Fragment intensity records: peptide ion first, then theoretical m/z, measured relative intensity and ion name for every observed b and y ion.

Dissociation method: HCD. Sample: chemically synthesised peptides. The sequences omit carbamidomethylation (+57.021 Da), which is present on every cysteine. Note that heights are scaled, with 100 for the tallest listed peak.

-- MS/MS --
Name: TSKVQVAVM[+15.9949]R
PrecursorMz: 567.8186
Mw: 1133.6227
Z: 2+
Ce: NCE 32
peak(175.119, 9) y1
peak(189.087, 9) b2
peak(317.182, 31) b3
peak(322.154, 6) y2
peak(360.197, 1) y6 2+
peak(409.731, 1) y7 2+
peak(416.250, 59) b4
peak(421.223, 9) y3
peak(473.779, 58) y8 2+
peak(492.260, 36) y4
peak(517.295, 19) y9 2+
peak(544.309, 11) b5
peak(591.328, 42) y5
peak(643.377, 8) b6
peak(714.414, 3) b7
peak(719.387, 100) y6
peak(813.483, 2) b8
peak(818.455, 70) y7
peak(946.550, 7) y8
peak(960.518, 1) b9

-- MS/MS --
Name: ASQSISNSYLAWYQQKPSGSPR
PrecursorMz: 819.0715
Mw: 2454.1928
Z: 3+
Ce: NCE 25
peak(159.076, 2) b2
peak(272.172, 1) y2
peak(287.135, 5) b3
peak(364.706, 2) y7 2+
peak(374.167, 12) b4
peak(428.735, 1) y8 2+
peak(487.251, 5) b5
peak(492.765, 1) y9 2+
peak(574.296, 7) y10 2+
peak(600.310, 10) y6
peak(667.336, 7) y11 2+
peak(702.855, 8) y12 2+
peak(728.405, 1) y7
peak(759.397, 7) y13 2+
peak(775.358, 1) b8
peak(840.928, 11) y14 2+
peak(856.464, 1) y8
peak(884.444, 11) y15 2+
peak(941.466, 20) y16 2+
peak(976.979, 8) b17 2+
peak(984.522, 1) y9
peak(984.982, 100) y17 2+
peak(1041.524, 21) y18 2+
peak(1051.505, 1) b10
peak(1085.040, 42) y19 2+
peak(1141.048, 4) b21 2+
peak(1147.585, 2) y10
peak(1149.069, 4) y20 2+
peak(1192.585, 1) y21 2+
peak(1333.665, 2) y11
peak(1404.702, 2) y12

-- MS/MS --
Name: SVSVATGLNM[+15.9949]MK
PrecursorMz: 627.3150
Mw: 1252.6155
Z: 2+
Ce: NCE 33
peak(147.113, 9) y1
peak(187.108, 100) b2
peak(274.140, 38) b3
peak(278.153, 4) y2
peak(373.208, 5) b4
peak(405.696, 3) y7 2+
peak(425.189, 12) y3
peak(441.215, 2) y8 2+
peak(444.245, 4) b5
peak(539.232, 21) y4
peak(545.293, 1) b6
peak(652.316, 9) y5
peak(709.337, 46) y6
peak(810.385, 60) y7
peak(881.422, 80) y8
peak(980.490, 12) y9
peak(1067.522, 41) y10

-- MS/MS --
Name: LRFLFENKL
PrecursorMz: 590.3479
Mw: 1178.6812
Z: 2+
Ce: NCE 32
peak(132.102, 4) y1
peak(260.197, 22) y2
peak(270.192, 12) b2
peak(374.240, 9) y3
peak(417.261, 7) b3
peak(524.801, 5) b8 2+
peak(530.345, 43) b4
peak(533.806, 31) y8 2+
peak(677.413, 58) b5
peak(806.456, 100) b6
peak(910.503, 2) y7
peak(920.499, 81) b7
peak(1048.594, 8) b8
peak(1066.604, 4) y8

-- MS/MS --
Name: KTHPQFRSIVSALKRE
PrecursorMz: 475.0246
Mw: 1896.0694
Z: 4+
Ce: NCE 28
peak(148.060, 9) y1
peak(216.632, 1) y3 2+
peak(230.150, 6) b2
peak(273.174, 7) y4 2+
peak(304.162, 4) y2
peak(308.692, 4) y5 2+
peak(352.208, 10) y6 2+
peak(365.873, 2) b9 3+
peak(367.209, 8) b3
peak(398.896, 4) b10 3+
peak(401.743, 2) y7 2+
peak(427.907, 4) b11 3+
peak(432.257, 24) y3
peak(448.248, 1) b7 2+
peak(451.586, 1) b12 3+
peak(464.262, 3) b4
peak(478.612, 2) y12 3+
peak(510.963, 100) y13 3+
peak(545.341, 16) y4
peak(548.307, 12) b9 2+
peak(556.650, 84) y14 3+
peak(584.013, 2) b15 3+
peak(590.332, 71) y15 3+
peak(597.841, 8) b10 2+
peak(616.378, 7) y5
peak(641.357, 7) b11 2+
peak(653.385, 4) y11 2+
peak(676.875, 12) b12 2+
peak(703.410, 14) y6
peak(717.415, 4) y12 2+
peak(765.941, 62) y13 2+
peak(802.478, 1) y7

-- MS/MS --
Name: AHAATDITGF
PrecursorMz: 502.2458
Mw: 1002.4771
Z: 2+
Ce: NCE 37
peak(166.086, 100) y1
peak(209.103, 56) b2
peak(223.108, 57) y2
peak(280.140, 45) b3
peak(284.130, 1) b6 2+
peak(324.155, 5) y3
peak(351.178, 18) b4
peak(391.196, 2) b8 2+
peak(452.225, 8) b5
peak(567.252, 77) b6
peak(680.336, 13) b7
peak(781.384, 2) b8
peak(838.405, 2) b9

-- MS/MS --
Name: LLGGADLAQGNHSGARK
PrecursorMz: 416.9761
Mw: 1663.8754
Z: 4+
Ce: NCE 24
peak(147.113, 5) y1
peak(227.175, 12) b2
peak(259.656, 1) y5 2+
peak(284.197, 1) b3
peak(318.834, 4) y9 3+
peak(328.185, 3) y6 2+
peak(341.218, 1) b4
peak(342.513, 9) y10 3+
peak(380.207, 3) y11 3+
peak(385.207, 3) y7 2+
peak(412.255, 2) b5
peak(413.718, 51) y8 2+
peak(418.550, 2) y12 3+
peak(431.272, 3) y4
peak(442.229, 3) y13 3+
peak(461.236, 3) y14 3+
peak(477.747, 66) y9 2+
peak(480.243, 15) y15 3+
peak(513.265, 100) y10 2+
peak(517.938, 9) y16 3+
peak(527.282, 38) b6
peak(569.807, 18) y11 2+
peak(627.321, 22) y12 2+
peak(640.366, 22) b7
peak(655.363, 2) y6
peak(662.839, 6) y13 2+
peak(691.350, 5) y14 2+
peak(711.404, 2) b8
peak(719.861, 10) y15 2+
peak(826.428, 2) y8

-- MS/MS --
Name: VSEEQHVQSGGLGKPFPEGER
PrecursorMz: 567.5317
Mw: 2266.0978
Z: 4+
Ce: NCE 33
peak(175.119, 12) y1
peak(187.108, 20) b2
peak(294.143, 23) y5 2+
peak(361.183, 10) y3
peak(416.203, 18) y7 2+
peak(508.762, 7) y9 2+
peak(512.738, 56) b9 2+
peak(587.278, 45) y5
peak(608.311, 6) y17 3+
peak(626.302, 38) b12 2+
peak(651.326, 17) y18 3+
peak(655.322, 6) b19 3+
peak(665.841, 17) y13 2+
peak(694.340, 22) y19 3+
peak(710.310, 11) b6
peak(723.350, 68) y20 3+
peak(729.870, 18) y14 2+
peak(734.347, 13) y6
peak(779.405, 18) y15 2+
peak(831.400, 100) y7
peak(847.934, 13) y16 2+
peak(1016.516, 9) y9
peak(1024.469, 14) b9
peak(1138.512, 18) b11

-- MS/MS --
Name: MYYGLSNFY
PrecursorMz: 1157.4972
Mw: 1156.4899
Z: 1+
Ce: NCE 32
peak(182.081, 7) y1
peak(295.111, 100) b2
peak(329.150, 47) y2
peak(443.193, 4) y3
peak(458.174, 29) b3
peak(515.196, 57) b4
peak(628.280, 11) b5
peak(715.312, 6) b6
peak(829.355, 3) b7
peak(863.393, 2) y7
peak(976.423, 8) b8

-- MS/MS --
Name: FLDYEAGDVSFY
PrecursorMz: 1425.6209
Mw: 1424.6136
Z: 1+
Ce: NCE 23
peak(261.160, 1) b2
peak(329.150, 1) y2
peak(376.187, 2) b3
peak(416.182, 2) y3
peak(515.250, 1) y4
peak(539.250, 3) b4
peak(630.277, 1) y5
peak(668.293, 11) b5
peak(687.298, 4) y6
peak(739.330, 23) b6
peak(758.336, 22) y7
peak(796.351, 10) b7
peak(887.378, 9) y8
peak(911.378, 48) b8
peak(1010.447, 100) b9
peak(1050.442, 6) y9
peak(1097.479, 38) b10
peak(1165.468, 3) y10
peak(1244.547, 26) b11
peak(1278.552, 1) y11

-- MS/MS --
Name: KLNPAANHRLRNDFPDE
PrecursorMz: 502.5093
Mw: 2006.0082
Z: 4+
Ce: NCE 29
peak(148.060, 37) y1
peak(227.145, 1) b4 2+
peak(242.186, 3) b2
peak(262.663, 1) b5 2+
peak(263.087, 6) y2
peak(356.229, 13) b3
peak(360.140, 6) y3
peak(453.282, 6) b4
peak(500.943, 51) b13 3+
peak(507.209, 1) y4
peak(524.319, 1) b5
peak(549.966, 59) b14 3+
peak(551.269, 2) y14 3+
peak(581.286, 1) y9 2+
peak(582.317, 9) b15 3+
peak(589.284, 1) y15 3+
peak(595.356, 1) b6
peak(620.659, 100) b16 3+
peak(649.815, 1) y10 2+
peak(706.837, 2) y11 2+
peak(742.355, 8) y12 2+
peak(750.911, 3) b13 2+
peak(777.874, 1) y13 2+
peak(824.445, 1) b14 2+
peak(826.400, 1) y14 2+

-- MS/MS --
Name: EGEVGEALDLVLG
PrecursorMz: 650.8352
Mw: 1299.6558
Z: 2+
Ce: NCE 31
peak(189.123, 100) y2
peak(316.114, 13) b3
peak(415.182, 9) b4
peak(601.246, 11) b6
peak(672.284, 19) b7
peak(785.368, 13) b8
peak(900.395, 82) b9
peak(1013.479, 43) b10
peak(1112.547, 15) b11